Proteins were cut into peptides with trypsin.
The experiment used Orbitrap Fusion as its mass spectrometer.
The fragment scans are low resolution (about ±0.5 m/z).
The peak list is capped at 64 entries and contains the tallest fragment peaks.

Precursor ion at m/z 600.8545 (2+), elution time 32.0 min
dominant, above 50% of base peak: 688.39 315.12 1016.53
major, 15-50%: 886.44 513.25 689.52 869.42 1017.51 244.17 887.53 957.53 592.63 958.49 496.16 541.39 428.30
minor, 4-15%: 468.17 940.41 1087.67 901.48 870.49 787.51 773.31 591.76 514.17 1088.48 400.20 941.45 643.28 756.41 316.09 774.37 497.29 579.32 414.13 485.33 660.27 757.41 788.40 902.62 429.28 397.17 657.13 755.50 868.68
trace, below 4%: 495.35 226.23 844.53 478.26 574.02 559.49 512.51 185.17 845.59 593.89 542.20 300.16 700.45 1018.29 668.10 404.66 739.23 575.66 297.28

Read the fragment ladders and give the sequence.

For precursor m/z 600.8545 and charge 2+: neutral mass 1199.694 Da.

For the y series, read from the C-terminus and start from water plus a proton (19.018):
y2 244.17: +225.15 = perhaps K/Q + P (order unknown)
y3 315.12: +70.95 = A
y4 428.30: +113.18 = L/I
y5 541.39: +113.09 = L/I
y6 688.39: +147.00 = F
y7 787.51: +99.12 = V
y8 901.48: +113.97 = N
y9 1016.53: +115.05 = D
y10 1087.67: +71.14 = A
MH+ - last y ion: 113.03 = L/I

The b series goes from the N-terminus, and its starting value is a proton (1.007):
b2 185.17: +184.16 = perhaps A + L/I, or P + S (order unknown)
b3 300.16: +114.99 = D
b4 414.13: +113.97 = N
b5 513.25: +99.12 = V
b6 660.27: +147.02 = F
b7 773.31: +113.04 = L/I
b8 886.44: +113.13 = L/I
b9 957.53: +71.09 = A
Delta mass, final b ion to full peptide (MH+ minus water): 225.16 = perhaps K/Q + P (order unknown)

These steps get as far as LADNVFLLA[225.15 Da], leaving the gaps open. Any L could be I.

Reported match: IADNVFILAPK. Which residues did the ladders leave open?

PK weighs 225.148, for the gap of 225.15.
Total: 1199.691 Da calculated, 1199.694 Da from the precursor.

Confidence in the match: 99%
Identified fragments:
185.17  b2
226.23  y2-H2O
244.17  y2
297.28  y3-H2O
300.16  b3
315.12  y3
397.17  b4-NH3
414.13  b4
428.30  y4
429.28  y4 13C
485.33  a5
495.35  b5-H2O
496.16  b5-NH3
497.29  b5-NH3 13C
513.25  b5
514.17  b5 13C
541.39  y5
542.20  y5 13C
591.76  precursor-H2O 2+
643.28  b6-NH3
660.27  b6
688.39  y6
689.52  y6 13C
755.50  b7-H2O
756.41  b7-NH3
773.31  b7
774.37  b7 13C
787.51  y7
788.40  y7 13C
869.42  b8-NH3
870.49  b8-NH3 13C
886.44  b8
887.53  b8 13C
901.48  y8
902.62  y8 13C
940.41  b9-NH3
941.45  b9-NH3 13C
957.53  b9
1016.53  y9
1017.51  y9 13C
1087.67  y10
1088.48  y10 13C